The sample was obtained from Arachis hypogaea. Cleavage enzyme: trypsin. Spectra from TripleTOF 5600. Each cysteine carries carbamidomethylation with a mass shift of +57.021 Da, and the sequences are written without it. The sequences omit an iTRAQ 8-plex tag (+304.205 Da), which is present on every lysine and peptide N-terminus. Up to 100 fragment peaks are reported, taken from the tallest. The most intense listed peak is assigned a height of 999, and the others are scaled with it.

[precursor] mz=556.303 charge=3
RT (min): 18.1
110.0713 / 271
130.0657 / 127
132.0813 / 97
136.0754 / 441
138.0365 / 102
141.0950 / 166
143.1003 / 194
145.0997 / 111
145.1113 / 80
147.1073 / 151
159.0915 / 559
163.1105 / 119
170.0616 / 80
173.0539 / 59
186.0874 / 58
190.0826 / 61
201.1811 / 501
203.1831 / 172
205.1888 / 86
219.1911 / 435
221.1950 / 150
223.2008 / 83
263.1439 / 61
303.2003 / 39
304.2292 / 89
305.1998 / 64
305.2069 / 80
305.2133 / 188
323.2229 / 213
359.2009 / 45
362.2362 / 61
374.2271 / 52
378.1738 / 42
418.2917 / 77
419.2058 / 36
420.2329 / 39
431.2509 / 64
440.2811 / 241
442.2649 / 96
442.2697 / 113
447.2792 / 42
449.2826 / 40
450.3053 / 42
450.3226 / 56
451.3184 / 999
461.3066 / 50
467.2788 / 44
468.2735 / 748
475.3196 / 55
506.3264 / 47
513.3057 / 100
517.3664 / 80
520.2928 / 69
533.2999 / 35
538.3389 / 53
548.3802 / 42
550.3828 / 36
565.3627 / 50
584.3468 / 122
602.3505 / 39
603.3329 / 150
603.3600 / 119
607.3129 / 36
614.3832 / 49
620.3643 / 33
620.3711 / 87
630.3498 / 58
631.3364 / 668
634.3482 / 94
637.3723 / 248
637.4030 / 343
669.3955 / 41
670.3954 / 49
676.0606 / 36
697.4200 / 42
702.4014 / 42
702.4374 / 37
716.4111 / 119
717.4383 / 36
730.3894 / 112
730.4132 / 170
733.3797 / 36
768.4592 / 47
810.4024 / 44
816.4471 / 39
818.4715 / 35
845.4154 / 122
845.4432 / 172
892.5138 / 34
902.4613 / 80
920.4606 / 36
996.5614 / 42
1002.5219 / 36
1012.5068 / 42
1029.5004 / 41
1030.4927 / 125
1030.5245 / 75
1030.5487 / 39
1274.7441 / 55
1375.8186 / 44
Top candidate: YYVDGQWK, confident
Mods: only the fixed ones | Chemical formula: C65[13C]14H115N17[15N]2O20 | Calculated monoisotopic mass: 1665.8976 Da | Intensity explained: 41% | Backbone bonds with an ion: 7 of 7 | Residues whose order the peaks leave open: none
Matched peaks:
mz,ion
136.0754,Y immonium
159.0915,W immonium
305.2133,tag ion
440.2811,a1
451.3184,y1
468.2735,b1
603.3600,a2
620.3711,y2-NH3
631.3364,b2
637.4030,y2
730.4132,b3
845.4432,b4
902.4613,b5
1002.5219,a6
1012.5068,b6-H2O
1030.5245,b6